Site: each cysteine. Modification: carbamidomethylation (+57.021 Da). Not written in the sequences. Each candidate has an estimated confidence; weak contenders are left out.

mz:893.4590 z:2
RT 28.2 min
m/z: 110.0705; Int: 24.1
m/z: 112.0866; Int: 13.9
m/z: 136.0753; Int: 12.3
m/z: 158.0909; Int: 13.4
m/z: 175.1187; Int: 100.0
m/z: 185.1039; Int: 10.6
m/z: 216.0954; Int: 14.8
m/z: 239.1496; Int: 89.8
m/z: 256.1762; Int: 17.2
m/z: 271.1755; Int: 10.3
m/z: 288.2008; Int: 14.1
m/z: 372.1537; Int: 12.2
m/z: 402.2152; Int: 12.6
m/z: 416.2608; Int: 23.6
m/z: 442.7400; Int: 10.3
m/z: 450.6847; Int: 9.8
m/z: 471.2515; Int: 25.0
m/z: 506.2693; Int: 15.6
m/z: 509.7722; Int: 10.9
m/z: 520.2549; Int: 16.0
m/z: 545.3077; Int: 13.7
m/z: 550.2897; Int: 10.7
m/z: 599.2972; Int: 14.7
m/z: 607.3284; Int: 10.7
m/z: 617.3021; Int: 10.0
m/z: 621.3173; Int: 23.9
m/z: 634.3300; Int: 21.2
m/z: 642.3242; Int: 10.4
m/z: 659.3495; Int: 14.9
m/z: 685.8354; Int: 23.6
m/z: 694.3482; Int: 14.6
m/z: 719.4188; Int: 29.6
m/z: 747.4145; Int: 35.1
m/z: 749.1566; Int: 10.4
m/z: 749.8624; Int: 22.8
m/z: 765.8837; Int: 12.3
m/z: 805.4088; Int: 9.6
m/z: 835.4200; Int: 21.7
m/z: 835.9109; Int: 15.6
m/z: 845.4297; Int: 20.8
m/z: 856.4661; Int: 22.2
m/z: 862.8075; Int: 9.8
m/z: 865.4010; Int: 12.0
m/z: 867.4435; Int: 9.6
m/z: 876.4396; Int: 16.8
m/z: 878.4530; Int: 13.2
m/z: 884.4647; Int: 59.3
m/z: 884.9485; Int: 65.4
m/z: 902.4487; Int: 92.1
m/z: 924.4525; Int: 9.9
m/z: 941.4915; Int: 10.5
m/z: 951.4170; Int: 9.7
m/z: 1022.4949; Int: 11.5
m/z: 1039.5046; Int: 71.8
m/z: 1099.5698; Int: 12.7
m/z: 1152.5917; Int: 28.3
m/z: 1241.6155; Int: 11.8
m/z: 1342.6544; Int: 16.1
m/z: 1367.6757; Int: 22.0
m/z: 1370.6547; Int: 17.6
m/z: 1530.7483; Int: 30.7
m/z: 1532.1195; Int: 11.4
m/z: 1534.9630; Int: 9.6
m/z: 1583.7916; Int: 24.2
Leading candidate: VRYSQLHGWNEQLR [high]
PTMs: none
Explained intensity: 80%
Fragment annotation:
110.0705	H immonium
112.0866	R-NH3 immonium
136.0753	Y immonium
158.0909	y1-NH3
175.1187	y1
216.0954	int SQ
239.1496	b2-NH3
256.1762	b2
271.1755	y2-NH3
288.2008	y2
372.1537	int NEQ
402.2152	b3-NH3
416.2608	y3
442.7400	b7++
471.2515	b8++
506.2693	b4
520.2549	y8++
545.3077	y4
617.3021	b5-NH3
621.3173	b10++
634.3300	b5
642.3242	y5-NH3
659.3495	y5
685.8354	b11++
719.4188	a6
747.4145	b6
749.8624	b12++
765.8837	y12++
835.4200	y13-NH3++
845.4297	y6
867.4435	b7-NH3
884.4647	b7
884.9485	p-NH3++
902.4487	y7
924.4525	b8-NH3
941.4915	b8
1022.4949	y8-NH3
1039.5046	y8
1152.5917	y9
1241.6155	b10
1367.6757	y11
1370.6547	b11
1530.7483	y12

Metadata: Sample details: run type: standard. Fragmentation used: HCD. Material: synthetic peptides.